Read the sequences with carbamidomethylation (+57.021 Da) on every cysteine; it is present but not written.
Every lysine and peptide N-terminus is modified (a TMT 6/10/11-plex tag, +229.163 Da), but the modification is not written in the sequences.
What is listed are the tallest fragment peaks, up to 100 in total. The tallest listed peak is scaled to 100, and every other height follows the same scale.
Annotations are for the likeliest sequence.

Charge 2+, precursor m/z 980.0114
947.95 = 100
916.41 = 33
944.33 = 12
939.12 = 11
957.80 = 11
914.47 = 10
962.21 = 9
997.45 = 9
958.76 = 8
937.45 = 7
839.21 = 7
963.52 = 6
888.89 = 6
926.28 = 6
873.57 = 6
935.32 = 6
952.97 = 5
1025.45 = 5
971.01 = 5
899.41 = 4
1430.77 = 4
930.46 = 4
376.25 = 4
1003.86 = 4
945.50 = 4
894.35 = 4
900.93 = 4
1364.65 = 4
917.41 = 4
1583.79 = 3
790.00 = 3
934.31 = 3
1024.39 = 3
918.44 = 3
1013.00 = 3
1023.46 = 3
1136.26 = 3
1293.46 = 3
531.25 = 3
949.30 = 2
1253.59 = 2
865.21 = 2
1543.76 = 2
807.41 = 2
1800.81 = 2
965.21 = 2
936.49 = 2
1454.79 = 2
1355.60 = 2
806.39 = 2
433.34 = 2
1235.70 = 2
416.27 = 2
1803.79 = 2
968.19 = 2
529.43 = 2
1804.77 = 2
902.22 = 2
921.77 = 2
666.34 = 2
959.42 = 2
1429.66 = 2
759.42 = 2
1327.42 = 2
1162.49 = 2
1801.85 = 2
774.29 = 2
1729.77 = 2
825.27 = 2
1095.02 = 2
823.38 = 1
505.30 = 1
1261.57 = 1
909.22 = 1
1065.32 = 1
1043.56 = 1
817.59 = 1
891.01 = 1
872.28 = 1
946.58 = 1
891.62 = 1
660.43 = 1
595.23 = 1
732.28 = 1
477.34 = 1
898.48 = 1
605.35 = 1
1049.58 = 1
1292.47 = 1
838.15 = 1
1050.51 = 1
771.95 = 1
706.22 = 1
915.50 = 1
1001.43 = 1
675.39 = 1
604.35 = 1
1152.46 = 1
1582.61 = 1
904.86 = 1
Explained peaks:
376.25: y1 +K
807.41: y5
1023.46: y7 +ES
1364.65: y10 +EVL
1253.59: b8
1583.79: b11 +TQT
1454.79: a10
971.01: precursor-H2O^2
Best candidate: M[Oxidation]W[Dioxidation]EVLESTTQTK (uncertain, 40%)
Measured neutral mass: 1958.008 Da

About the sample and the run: Sample organism: Mus musculus. Sample conditions: strain: C57BL/6J background; material: hippocampus; time: postnatal day 20; extract: total proteome (phospho-enrichment flow-through), high-pH reversed-phase fraction; tmt mix: 5 control and 5 Ndr1/2 double knockout hippocampi; fraction: high-pH fraction 4. Digested with trypsin. The instrument was Orbitrap Eclipse, and the fragmentation method was CID. Fragments were measured at unit resolution, so match them within 0.5 m/z.